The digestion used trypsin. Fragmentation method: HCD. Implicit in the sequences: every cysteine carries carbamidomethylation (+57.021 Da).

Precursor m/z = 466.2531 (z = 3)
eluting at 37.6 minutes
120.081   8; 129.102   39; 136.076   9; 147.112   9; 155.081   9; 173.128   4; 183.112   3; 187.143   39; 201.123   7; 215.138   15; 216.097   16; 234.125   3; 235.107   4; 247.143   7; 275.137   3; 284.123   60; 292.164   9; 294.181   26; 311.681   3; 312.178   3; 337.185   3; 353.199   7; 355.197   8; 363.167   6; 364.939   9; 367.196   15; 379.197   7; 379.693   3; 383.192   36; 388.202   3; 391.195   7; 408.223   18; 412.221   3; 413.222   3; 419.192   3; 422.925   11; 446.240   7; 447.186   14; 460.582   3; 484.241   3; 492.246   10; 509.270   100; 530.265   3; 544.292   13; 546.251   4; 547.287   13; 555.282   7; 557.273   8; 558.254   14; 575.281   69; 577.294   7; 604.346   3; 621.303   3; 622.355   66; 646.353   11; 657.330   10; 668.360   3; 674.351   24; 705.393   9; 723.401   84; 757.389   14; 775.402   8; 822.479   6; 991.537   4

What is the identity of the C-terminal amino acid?
K, lysine.

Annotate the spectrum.
509.270 [y4], 723.401 [y6], 575.281 [b5], 622.355 [y5], 284.123 [PGE internal], 187.143 [TL-CO internal], 129.102 [y1-H2O], 383.192 [PGEV internal], 294.181 [y2], 674.351 [b6], 408.223 [y3], 216.097 [TN internal], 215.138 [TL internal], 558.254 [b5-NH3], 447.186 [YPGE internal], 757.389 [b7-H2O], 544.292 [y10-H2O(2+)], 547.287 [a5], 646.353 [a6], 492.246 [y4-NH3], 155.081 [PG internal], 147.112 [y1], 292.164 [b2], 705.393 [y6-H2O], 136.076 [imm Y], 557.273 [b5-H2O], 120.081 [imm F], 775.402 [b7], 391.195 [y3-NH3], 446.240 [b4], 201.123 [VT internal], 379.197 [b7-H2O(2+)], 353.199 [y6-H2O(2+)], 363.167 [TNF internal], 822.479 [y7], 173.128 [VT-CO internal], 604.346 [y5-H2O], 311.681 [y5(2+)], 379.693 [b7-NH3(2+)], 275.137 [b2-NH3], 484.241 [PGEVT internal], 183.112 [VT-H2O internal], 460.582 [precursor-NH3(3+)], 388.202 [b7(2+)]

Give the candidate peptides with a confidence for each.
1. KYPGEVTLTNFK, 0.99